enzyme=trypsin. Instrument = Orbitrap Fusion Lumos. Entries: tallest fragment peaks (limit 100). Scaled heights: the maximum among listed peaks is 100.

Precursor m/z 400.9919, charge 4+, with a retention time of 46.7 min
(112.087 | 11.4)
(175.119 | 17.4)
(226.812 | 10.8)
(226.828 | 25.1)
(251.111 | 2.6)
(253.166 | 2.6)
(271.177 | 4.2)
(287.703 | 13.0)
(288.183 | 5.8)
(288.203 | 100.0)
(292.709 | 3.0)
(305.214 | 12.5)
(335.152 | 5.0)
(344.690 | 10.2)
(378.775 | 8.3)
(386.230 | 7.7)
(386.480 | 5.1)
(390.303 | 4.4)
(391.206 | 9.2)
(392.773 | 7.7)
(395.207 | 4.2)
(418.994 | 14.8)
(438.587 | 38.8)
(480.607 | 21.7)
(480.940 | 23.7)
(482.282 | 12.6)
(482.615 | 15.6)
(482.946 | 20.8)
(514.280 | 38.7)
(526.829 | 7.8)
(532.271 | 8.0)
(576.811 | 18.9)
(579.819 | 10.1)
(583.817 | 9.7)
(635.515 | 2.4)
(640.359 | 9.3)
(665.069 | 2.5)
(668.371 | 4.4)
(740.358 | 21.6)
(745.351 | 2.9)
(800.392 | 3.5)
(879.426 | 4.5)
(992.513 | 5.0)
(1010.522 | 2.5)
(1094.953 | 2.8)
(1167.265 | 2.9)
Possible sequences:
1) (tmtpro)-LRPLEREDLR - 0.99
Modifications: a TMTpro tag on the N-terminus | Calculated monoisotopic mass: 1599.9381 Da | Mass error: +0.2 ppm | Bonds covered: 6 of 9 | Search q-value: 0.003
Identified fragments: 112.087 immonium R-17, 175.119 y1, 271.177 y2-17, 287.703 b2^2, 288.203 y2, 305.214 whole tag, 344.690 y5^2, 390.303 a1, 392.773 b4^2, 438.587 b8^3, 514.280 y8^2, 526.829 b6-17^2, 532.271 y4, 583.817 y9-17^2, 740.358 int PLERED, 800.392 y6-17, 1010.522 y8-17